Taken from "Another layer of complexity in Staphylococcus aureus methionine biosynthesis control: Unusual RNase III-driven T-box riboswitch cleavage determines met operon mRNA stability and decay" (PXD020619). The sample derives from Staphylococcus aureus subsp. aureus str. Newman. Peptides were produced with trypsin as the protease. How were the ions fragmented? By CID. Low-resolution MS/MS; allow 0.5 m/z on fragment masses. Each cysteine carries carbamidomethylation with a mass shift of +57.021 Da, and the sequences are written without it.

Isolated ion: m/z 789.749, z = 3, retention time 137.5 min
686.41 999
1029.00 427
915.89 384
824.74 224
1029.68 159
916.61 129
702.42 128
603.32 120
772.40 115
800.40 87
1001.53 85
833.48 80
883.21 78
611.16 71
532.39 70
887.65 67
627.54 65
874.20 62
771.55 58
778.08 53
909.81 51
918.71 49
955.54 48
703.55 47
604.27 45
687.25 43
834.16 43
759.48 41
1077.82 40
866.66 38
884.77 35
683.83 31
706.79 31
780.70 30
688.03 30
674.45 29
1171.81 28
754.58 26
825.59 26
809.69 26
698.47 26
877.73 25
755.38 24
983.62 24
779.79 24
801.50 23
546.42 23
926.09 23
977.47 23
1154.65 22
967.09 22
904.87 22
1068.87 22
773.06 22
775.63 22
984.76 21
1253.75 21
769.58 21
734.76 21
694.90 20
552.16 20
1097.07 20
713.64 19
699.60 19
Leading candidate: [+26.0157]-LGGYDAVGPVLQGLNSPVNDLSR
Match confidence: 0.85
Modified residues: an acetaldehyde adduct on the N-terminus
Monoisotopic mass: 2366.2230 Da
Backbone bonds with an ion: 9 of 22
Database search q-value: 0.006
Measured neutral mass: 2366.225 Da
Explained peaks:
800.40 → y7+
887.65 → y8+
1001.53 → y9+
918.71 → y18++
532.39 → b5+
603.32 → b6+
702.42 → b7+
759.48 → b8+
955.54 → b10+
1253.75 → b13+
686.41 → y6-NH3+
687.25 → y6-NH3+ isotope
801.50 → y7+ isotope